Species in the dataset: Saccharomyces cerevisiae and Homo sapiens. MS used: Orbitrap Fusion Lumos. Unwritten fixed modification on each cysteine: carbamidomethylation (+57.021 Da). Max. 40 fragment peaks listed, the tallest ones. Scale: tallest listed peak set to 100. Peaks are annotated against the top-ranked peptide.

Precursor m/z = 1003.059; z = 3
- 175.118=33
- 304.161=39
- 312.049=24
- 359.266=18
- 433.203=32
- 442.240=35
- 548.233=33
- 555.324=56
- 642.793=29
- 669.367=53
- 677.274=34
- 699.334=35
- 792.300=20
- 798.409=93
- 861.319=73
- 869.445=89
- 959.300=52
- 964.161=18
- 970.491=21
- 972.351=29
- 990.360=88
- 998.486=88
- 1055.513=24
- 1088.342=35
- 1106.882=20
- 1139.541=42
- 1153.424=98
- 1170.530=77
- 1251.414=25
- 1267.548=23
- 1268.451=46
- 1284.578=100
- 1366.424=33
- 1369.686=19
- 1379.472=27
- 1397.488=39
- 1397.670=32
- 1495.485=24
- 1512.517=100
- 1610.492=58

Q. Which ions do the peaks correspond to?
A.
mz,ion
175.118,y1 +R
304.161,y2 +E
433.203,y3 +E
548.233,y4 +D
677.274,y5 +E
792.300,y6 +D
959.300,y7 +S[Phospho]
1088.342,y8 +E
1251.414,y9 +Y
1366.424,y10 +D
1495.485,y11 +E
1610.492,y12 +D
442.240,b4
555.324,b5 +L
669.367,b6 +N
798.409,b7 +E
869.445,b8 +A
998.486,b9 +E
1055.513,b10 +G
1170.530,b11 +D
1284.578,b12 +N
642.793,b12++
1397.670,b13 +I
699.334,b13++
861.319,y7-H3PO4
990.360,y8-H3PO4
1153.424,y9-H3PO4
1268.451,y10-H3PO4
1397.488,y11-H3PO4
1512.517,y12-H3PO4
1267.548,b12-NH3
970.491,a9
1369.686,a13

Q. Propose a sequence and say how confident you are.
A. RDGLLNEAEGDNIDEDYES[Phospho]DEDEER
P(correct): 99%